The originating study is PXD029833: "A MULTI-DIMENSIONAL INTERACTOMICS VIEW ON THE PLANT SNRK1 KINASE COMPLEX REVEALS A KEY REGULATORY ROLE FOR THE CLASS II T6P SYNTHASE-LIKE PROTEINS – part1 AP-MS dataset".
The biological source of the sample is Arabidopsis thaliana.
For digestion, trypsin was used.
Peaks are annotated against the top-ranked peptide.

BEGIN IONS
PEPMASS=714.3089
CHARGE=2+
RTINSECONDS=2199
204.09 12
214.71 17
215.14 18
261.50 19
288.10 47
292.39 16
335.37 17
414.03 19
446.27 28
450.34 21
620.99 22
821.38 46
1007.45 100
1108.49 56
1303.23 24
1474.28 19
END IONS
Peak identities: y4 446.27, y7 821.38, y9 1007.45, y10 1108.49, internal IT 215.14
Peptide candidates:
  DGFTGEDMEITGR, good
Modifications: none
Elemental formula: C58H90N16O24S
Calculated monoisotopic mass: 1426.6035 Da
Precursor error: -0.1 ppm
Matched intensity: 51%
Cleavages seen: 4 of 12
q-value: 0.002
Residues the ladder does not order: D1-F3, G5-E6, D7-E9, I10-R13